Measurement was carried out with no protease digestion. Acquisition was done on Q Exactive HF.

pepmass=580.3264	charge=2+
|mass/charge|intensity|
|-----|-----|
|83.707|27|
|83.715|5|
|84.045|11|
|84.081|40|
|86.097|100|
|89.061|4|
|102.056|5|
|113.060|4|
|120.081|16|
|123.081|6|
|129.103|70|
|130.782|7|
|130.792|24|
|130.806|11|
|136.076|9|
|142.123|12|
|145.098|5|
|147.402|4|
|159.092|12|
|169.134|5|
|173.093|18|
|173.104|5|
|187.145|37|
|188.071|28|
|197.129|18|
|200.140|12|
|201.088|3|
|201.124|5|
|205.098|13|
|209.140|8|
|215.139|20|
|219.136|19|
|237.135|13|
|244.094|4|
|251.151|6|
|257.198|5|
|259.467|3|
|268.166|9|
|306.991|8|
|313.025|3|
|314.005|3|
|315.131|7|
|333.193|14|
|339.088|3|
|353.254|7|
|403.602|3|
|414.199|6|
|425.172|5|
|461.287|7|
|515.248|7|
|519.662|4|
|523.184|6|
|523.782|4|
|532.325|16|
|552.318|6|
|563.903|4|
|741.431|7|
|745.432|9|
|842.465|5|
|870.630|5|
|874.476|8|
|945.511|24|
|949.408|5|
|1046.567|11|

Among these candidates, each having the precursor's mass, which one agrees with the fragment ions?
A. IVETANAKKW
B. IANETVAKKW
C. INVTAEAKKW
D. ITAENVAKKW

Best fit: D
Matched fragment ions of the b and y series: 6 for A, 6 for B, 6 for C and 10 for D.

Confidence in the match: near certain, 99%
Assignments: 205.098 [y1 +W], 333.193 [y2 +K], 461.287 [y3 +K], 532.325 [y4 +A], 745.432 [y6 +NV], 874.476 [y7 +E], 945.511 [y8 +A], 1046.567 [y9 +T], 523.782 [y9++], 215.139 [b2 +IT], 197.129 [b2-H2O], 268.166 [b3-H2O], 187.145 [a2], 315.131 [int(AEN)], 414.199 [int(AENV)], 84.045 [imm. E-H2O], 84.081 [imm. K-NH3], 86.097 [imm. L/I], 102.056 [imm. E], 159.092 [imm. W]